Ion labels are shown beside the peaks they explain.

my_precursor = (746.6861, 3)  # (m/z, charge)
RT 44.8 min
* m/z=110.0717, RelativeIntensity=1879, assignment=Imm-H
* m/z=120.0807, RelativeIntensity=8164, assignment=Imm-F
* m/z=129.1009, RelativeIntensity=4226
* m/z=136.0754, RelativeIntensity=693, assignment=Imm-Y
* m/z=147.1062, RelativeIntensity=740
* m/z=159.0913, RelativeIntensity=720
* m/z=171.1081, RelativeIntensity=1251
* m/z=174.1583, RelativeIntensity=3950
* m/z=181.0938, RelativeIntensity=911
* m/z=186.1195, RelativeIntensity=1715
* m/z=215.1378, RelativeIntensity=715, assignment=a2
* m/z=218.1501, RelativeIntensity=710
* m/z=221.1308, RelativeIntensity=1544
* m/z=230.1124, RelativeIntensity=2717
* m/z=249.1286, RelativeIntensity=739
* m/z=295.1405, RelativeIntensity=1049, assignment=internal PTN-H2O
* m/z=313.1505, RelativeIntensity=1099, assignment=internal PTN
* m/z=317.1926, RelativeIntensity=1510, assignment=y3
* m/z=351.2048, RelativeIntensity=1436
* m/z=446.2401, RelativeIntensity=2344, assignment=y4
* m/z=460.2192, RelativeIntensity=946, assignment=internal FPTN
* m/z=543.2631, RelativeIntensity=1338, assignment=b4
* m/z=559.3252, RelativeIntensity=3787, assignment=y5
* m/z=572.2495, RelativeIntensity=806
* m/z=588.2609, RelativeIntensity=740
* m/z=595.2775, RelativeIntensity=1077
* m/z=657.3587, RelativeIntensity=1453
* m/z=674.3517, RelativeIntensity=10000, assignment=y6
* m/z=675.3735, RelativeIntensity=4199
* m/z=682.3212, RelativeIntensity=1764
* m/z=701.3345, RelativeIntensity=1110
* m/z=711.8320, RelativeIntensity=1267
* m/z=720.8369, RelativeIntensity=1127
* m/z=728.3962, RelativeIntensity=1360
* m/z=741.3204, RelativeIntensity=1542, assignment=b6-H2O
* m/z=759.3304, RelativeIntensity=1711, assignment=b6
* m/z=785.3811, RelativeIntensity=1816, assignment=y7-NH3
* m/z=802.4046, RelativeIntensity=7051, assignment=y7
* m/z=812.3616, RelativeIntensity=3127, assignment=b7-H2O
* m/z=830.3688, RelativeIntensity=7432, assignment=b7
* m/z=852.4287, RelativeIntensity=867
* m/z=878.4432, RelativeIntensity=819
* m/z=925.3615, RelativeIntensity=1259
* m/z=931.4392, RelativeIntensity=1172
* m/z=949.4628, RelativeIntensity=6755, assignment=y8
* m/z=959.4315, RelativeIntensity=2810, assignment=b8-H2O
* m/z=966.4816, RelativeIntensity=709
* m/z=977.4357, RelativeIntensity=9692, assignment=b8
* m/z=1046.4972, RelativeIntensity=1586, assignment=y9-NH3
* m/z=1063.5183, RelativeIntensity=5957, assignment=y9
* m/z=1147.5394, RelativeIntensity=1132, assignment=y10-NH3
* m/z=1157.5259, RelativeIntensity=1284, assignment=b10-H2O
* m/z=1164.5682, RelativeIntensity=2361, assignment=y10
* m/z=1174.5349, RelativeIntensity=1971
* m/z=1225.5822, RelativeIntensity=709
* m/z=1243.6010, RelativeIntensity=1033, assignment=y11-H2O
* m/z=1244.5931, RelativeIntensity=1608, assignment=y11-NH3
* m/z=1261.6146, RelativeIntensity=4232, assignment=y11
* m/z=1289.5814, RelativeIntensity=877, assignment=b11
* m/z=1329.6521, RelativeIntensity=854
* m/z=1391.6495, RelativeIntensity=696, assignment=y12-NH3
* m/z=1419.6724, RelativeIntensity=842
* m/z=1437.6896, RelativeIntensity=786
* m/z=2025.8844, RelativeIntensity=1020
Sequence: ELYHSEAFPTNFQDLEAAR (almost certain, 99%)
Modified residues: none | Elemental formula: C100H144N26O33 | Monoisotopic mass: 2237.0389 Da | Precursor mass error: -1.1 ppm | Bonds covered: 12 of 18 | Neutral mass: 2237.036 Da | Order not fixed by the main ion series: E1-H4, S5-E6, A17-R19

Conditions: Enzymatic digestion was performed using trypsin.